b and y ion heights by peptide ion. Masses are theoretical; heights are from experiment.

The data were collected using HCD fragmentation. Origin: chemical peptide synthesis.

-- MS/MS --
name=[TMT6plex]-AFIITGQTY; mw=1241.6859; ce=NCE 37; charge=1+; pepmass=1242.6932
(182.0812 1) y1; (283.1288 1) y2;
(301.2073 48) b1; (448.2757 100) b2;
(561.3598 57) b3; (674.4438 13) b4;
(775.4915 3) b5; (832.5130 2) b6

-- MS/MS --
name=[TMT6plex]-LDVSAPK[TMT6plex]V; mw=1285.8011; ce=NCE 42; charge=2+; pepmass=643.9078
(343.2543 25) b1; (415.2709 11) y6++;
(458.2812 100) b2; (475.3441 6) y2;
(557.3496 23) b3; (572.3969 87) y3;
(585.3683 5) b7++; (643.4340 20) y4;
(715.4188 28) b5; (730.4661 17) y5;
(829.5345 11) y6; (944.5614 7) y7

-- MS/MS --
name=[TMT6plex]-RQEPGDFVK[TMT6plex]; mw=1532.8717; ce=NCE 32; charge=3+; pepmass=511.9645
(193.6393 1) b1++; (238.1757 1) y2++;
(257.6686 4) b2++; (322.1899 47) b3++;
(370.7163 2) b4++; (376.2757 31) y1;
(386.2713 2) b1; (399.2270 4) b5++;
(446.2605 5) y6++; (456.7405 100) b6++;
(475.3441 19) y2; (530.2747 9) b7++;
(579.8089 6) b8++; (622.4125 44) y3;
(643.3725 4) b3; (737.4395 4) y4;
(794.4610 4) y5; (891.5137 20) y6;
(912.4736 4) b6; (1059.5421 2) b7;
(1158.6105 1) b8

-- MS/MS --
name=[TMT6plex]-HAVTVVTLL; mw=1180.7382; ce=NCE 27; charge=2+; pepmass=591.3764
(245.1860 29) y2; (319.6948 11) b4++;
(346.2336 14) y3; (369.2290 46) b5++;
(418.7632 57) b6++; (469.2870 100) b7++;
(525.8291 7) b8++; (537.3347 11) b3;
(638.3823 11) b4; (737.4507 29) b5;
(836.5192 39) b6; (937.5668 21) b7

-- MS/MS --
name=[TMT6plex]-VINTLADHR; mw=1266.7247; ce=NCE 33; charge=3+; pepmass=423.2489
(156.5926 4) y2++; (175.1190 17) y1;
(214.1060 2) y3++; (249.6246 5) y4++;
(306.1666 3) y5++; (312.1779 100) y2;
(329.2386 25) b1; (427.2048 9) y3;
(442.3227 28) b2; (498.2419 40) y4;
(556.3656 38) b3; (611.3260 9) y5;
(657.4133 28) b4; (712.3737 2) y6

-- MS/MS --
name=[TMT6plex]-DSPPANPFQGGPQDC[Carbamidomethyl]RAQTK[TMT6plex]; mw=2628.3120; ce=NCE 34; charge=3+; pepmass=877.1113
(345.1971 100) b1; (376.2757 25) y1;
(416.7637 2) y5++; (432.2292 74) b2;
(477.3234 18) y2; (496.7791 91) y6++;
(529.2819 11) b3; (554.2925 3) y7++;
(605.3820 12) y3; (626.3347 4) b4;
(666.8482 9) y9++; (676.4191 16) y4;
(695.3589 7) y10++; (697.3718 23) b5;
(723.8697 13) y11++; (787.8990 6) y12++;
(811.4147 58) b6; (832.5202 3) y5;
(861.4332 4) y13++; (908.4675 3) b7;
(909.9595 36) y14++; (966.9810 6) y15++;
(992.5508 22) y6; (1002.4996 3) y16++;
(1051.0260 10) y17++; (1055.5359 4) b8;
(1099.5524 13) y18++; (1107.5778 2) y7;
(1143.0684 9) y19++; (1183.5945 3) b9;
(1240.6160 2) b10; (1332.6892 4) y9;
(1389.7106 5) y10; (1446.7321 9) y11;
(1574.7906 3) y12; (1637.7758 2) b14;
(1818.9119 6) y14